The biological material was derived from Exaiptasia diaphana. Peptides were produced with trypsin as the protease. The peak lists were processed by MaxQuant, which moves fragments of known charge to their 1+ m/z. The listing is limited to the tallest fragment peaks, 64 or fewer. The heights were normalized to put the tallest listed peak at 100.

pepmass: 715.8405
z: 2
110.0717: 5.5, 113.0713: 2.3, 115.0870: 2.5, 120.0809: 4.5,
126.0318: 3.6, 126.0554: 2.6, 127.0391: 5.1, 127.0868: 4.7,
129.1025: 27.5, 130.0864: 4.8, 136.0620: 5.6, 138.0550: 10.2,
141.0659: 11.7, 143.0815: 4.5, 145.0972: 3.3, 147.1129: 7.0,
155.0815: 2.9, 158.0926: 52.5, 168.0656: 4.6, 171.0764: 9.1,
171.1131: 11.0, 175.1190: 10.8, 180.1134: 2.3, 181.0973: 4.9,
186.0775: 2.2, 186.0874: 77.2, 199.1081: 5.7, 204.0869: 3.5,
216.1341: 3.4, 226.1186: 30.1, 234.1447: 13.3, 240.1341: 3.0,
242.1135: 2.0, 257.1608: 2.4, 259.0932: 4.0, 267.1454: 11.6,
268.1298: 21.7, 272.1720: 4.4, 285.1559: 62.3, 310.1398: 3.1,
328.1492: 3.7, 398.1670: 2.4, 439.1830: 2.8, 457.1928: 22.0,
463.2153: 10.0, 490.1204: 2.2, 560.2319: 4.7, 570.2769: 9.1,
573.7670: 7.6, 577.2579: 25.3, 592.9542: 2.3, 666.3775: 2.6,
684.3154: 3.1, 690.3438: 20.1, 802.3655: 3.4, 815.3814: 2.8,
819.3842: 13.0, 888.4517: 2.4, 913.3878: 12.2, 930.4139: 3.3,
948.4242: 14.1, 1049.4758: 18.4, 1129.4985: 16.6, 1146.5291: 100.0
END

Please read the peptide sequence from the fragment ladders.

From precursor m/z 715.8405 and charge 2+, the neutral mass comes to 1429.666 Da.

y series, C-terminal end first, starting from the mass of water plus a proton (19.018):
y1 147.1129: +128.0951 = K
y2 234.1447: +87.0318 = S
y4 463.2153: +229.0706 = a gap that fits D + N (order open)
y5 577.2579: +114.0426 = N
y6 690.3438: +113.0859 = L/I
y7 819.3842: +129.0404 = E
y8 948.4242: +129.0400 = E
y9 1049.4758: +101.0516 = T
y10 1146.5291: +97.0533 = P
From the final y ion to the full peptide (MH+): 284.14 = a gap that fits F + H, or Q + R (order open)

b ladder (N-terminus first), start = proton (1.007):
b2 186.0874: +185.0801 = a gap that fits A + N, or G + Q (order open)
b3 285.1559: +99.0685 = V

That gives (185.0801 Da)VPTEELN(229.0706 Da)SK; these steps do not settle the rest. Any L could be I.

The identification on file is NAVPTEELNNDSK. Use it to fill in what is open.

NA weighs 185.080, for the gap of 185.0801.
ND weighs 229.070, for the gap of 229.0706.
The peptide's calculated mass is 1429.669 Da.

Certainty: high
Assignments:
ion	m/z
y1	147.1129
y2	234.1447
y4	463.2153
y5	577.2579
y6	690.3438
y7	819.3842
y8	948.4242
y9	1049.4758
y10	1146.5291
y10^2+	573.7670
b2	186.0874
b3	285.1559
y1-H2O	129.1025
y1-NH3	130.0864
y2-H2O	216.1341
y5-NH3	560.2319
y7-NH3	802.3655
y8-H2O	930.4139
y10-NH3	1129.4985
b3-H2O	267.1454
b3-NH3	268.1298
a2	158.0926
a3	257.1608
AV internal	171.1131
PT-H2O internal	181.0973
PT internal	199.1081
EE internal	259.0932
PTE-H2O internal	310.1398
PTE internal	328.1492
PTEE internal	457.1928
PTEEL internal	570.2769
PTEELN internal	684.3154